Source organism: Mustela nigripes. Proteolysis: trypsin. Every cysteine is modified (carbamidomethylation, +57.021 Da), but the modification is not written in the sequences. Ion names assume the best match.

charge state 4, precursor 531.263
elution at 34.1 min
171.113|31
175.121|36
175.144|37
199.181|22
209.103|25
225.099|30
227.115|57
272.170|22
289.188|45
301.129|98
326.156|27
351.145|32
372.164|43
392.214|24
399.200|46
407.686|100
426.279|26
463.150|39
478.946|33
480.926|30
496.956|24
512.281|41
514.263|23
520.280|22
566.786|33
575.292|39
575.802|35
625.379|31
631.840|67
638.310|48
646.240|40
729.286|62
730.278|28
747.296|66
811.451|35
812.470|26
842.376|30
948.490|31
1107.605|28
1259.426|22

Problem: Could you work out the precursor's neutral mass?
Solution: 2121.023 Da, found by subtracting 1.00728 from the m/z and multiplying the difference by 4.

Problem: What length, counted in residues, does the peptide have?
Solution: Peptide length = 19 residues.

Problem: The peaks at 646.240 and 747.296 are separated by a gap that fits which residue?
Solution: It works out to 101.056, which fits threonine (T) (residue mass 101.048).

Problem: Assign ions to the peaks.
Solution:
- 227.12: y2
- 399.20: y4
- 512.28: y5
- 625.38: y6
- 811.45: y7
- 948.49: y8
- 575.29: y10++
- 631.84: y11++
- 301.13: b2
- 372.16: b3
- 646.24: b6
- 747.30: b7
- 209.10: y2-H2O
- 566.79: y10-NH3++
- 729.29: b7-H2O
- 842.38: b8-H2O
- 225.10: internal SH

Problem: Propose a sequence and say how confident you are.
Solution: YHACGGTLLNSHWLLTAAH
Assignment confidence: very strong